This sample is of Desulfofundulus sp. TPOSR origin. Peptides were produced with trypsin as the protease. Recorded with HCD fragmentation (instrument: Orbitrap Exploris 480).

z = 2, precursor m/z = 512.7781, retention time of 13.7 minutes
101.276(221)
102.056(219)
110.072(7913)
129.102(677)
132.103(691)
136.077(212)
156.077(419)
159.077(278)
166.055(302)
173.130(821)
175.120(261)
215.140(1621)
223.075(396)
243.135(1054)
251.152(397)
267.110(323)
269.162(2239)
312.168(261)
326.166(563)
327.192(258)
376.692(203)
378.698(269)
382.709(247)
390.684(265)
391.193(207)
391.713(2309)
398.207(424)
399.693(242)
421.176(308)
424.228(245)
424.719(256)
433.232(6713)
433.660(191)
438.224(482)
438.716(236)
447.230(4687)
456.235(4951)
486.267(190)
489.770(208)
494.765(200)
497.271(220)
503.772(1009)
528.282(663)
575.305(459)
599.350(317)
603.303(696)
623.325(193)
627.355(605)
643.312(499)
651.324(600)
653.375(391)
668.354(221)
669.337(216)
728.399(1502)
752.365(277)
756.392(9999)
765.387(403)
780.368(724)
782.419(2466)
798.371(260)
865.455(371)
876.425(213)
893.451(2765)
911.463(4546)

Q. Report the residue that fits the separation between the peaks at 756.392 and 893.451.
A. The residue mass of histidine (H) is 137.059, which matches the gap of 137.059.

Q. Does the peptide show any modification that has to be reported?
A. Nope.

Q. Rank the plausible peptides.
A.
1) IEERVEHL (almost certain, 99%)

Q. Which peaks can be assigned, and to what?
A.
y1	132.103
y2	269.162
y3	398.207
y4	497.271
y5	653.375
y5^2	327.192
y6	782.419
y6^2	391.713
y7	911.463
y7^2	456.235
b2	243.135
b4	528.282
b5	627.355
b6	756.392
b6^2	378.698
b7	893.451
b7^2	447.230
y2-H2O	251.152
y6-NH3	765.387
y6-H2O^2	382.709
b7-NH3	876.425
b7-H2O^2	438.224
b7-NH3^2	438.716
a2	215.140
a5	599.350
a6	728.399
a7	865.455
parent-H2O^2	503.772
internal-EH	267.110
E immonium	102.056
H immonium	110.072

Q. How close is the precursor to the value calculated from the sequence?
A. theoretical_mz=512.7747; error=+6.6 ppm.

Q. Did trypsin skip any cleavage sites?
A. 1, C-terminal to R4.

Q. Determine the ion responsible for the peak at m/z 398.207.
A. The ion y3 gives the peak at m/z 398.207; it corresponds to the last 3 residues (EHL), charge 1+.

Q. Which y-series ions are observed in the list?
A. y1, y2, y3, y4, y5, y6 and y7.